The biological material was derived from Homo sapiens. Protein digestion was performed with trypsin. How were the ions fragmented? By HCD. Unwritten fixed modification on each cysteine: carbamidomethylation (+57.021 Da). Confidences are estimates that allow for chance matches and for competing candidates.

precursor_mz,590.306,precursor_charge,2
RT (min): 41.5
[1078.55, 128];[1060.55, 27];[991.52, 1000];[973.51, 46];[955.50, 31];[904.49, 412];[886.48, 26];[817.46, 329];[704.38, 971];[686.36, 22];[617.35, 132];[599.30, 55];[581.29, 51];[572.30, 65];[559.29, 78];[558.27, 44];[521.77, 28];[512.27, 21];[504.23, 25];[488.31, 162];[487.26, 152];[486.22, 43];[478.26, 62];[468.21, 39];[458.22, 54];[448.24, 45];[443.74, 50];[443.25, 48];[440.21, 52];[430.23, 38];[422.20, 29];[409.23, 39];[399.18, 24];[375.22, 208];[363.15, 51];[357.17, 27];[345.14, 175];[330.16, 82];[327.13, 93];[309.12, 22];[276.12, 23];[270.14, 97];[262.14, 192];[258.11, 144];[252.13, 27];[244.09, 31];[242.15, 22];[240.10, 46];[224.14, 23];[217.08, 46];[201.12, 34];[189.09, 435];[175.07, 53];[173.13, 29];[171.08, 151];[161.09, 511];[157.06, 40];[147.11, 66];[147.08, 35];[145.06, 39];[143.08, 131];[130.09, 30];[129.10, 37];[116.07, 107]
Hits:
1. TSSSISEILDK	99%
Mods: none
Elemental formula: C49H86N12O21
Explained intensity: 81%
Bonds covered: 10 of 10
Protein: Protein TESPA1 (TESPA1, A2RU30)
Position in protein: 146-156
Observed mass: 1178.597 Da
Annotation:
[1078.55, 128] = y10;[1060.55, 27] = y10-H2O;[991.52, 1000] = y9;[973.51, 46] = y9-H2O;[955.50, 31] = none;[904.49, 412] = y8;[886.48, 26] = y8-H2O;[817.46, 329] = y7;[704.38, 971] = y6;[686.36, 22] = none;[617.35, 132] = y5;[599.30, 55] = none;[581.29, 51] = none;[572.30, 65] = none;[559.29, 78] = none;[558.27, 44] = none;[521.77, 28] = none;[512.27, 21] = none;[504.23, 25] = none;[488.31, 162] = y4;[487.26, 152] = y9-H2O(2+);[486.22, 43] = none;[478.26, 62] = none;[468.21, 39] = none;[458.22, 54] = b5-H2O;[448.24, 45] = none;[443.74, 50] = y8-H2O(2+);[443.25, 48] = int. ISEI;[440.21, 52] = none;[430.23, 38] = none;[422.20, 29] = none;[409.23, 39] = y7(2+);[399.18, 24] = none;[375.22, 208] = y3;[363.15, 51] = b4;[357.17, 27] = none;[345.14, 175] = b4-H2O;[330.16, 82] = int. ISE;[327.13, 93] = none;[309.12, 22] = none;[276.12, 23] = b3;[270.14, 97] = none;[262.14, 192] = y2;[258.11, 144] = b3-H2O;[252.13, 27] = none;[244.09, 31] = none;[242.15, 22] = none;[240.10, 46] = none;[224.14, 23] = none;[217.08, 46] = int. SE;[201.12, 34] = int. SI;[189.09, 435] = b2;[175.07, 53] = int. SS;[173.13, 29] = int. SI-CO;[171.08, 151] = b2-H2O;[161.09, 511] = a2;[157.06, 40] = int. SS-H2O;[147.11, 66] = y1;[147.08, 35] = int. SS-CO;[145.06, 39] = none;[143.08, 131] = none;[130.09, 30] = y1-NH3;[129.10, 37] = y1-H2O;[116.07, 107] = none